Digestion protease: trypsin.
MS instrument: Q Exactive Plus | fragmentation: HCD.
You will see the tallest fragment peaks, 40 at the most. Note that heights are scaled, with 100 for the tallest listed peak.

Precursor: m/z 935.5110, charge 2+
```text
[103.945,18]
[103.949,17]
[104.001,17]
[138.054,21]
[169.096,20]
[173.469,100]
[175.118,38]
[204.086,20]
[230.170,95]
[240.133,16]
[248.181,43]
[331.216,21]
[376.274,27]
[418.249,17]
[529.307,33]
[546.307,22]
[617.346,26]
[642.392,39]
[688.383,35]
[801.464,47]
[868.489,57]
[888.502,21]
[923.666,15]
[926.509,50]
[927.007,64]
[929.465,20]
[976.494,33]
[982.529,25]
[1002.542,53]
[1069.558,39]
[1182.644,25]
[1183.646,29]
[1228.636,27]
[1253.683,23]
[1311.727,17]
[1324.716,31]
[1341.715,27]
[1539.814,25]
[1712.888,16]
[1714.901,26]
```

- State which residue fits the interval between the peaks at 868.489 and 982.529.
  A residue mass of 114.043, that of asparagine (N), matches the observed gap of 114.040.

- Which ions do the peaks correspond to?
  * 175.118 = y1+
* 529.307 = y5+
* 642.392 = y6+
* 868.489 = y8+
* 982.529 = y9+
* 1069.558 = y10+
* 1182.644 = y11+
* 1253.683 = y12+
* 1324.716 = y13+
* 1539.814 = y15+
* 331.216 = b1+
* 418.249 = b2+
* 546.307 = b3+
* 617.346 = b4+
* 688.383 = b5+
* 801.464 = b6+
* 888.502 = b7+
* 1002.542 = b8+
* 1228.636 = b10+
* 1341.715 = b11+
* 926.509 = prec-H2O++
* 927.007 = prec-NH3++
* 169.096 = internal-PA
* 230.170 = cleaved tag
* 1183.646 = y11+ M+1

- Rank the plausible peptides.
  #1 [+229.1629]-TSQAALSNPELPASVR: 99%

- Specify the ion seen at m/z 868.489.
  The signal at m/z 868.489 is annotated y8+: the last 8 residues (PELPASVR), charge 1+.

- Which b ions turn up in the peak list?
  b1, b2, b3, b4, b5, b6, b7, b8, b10 and b11.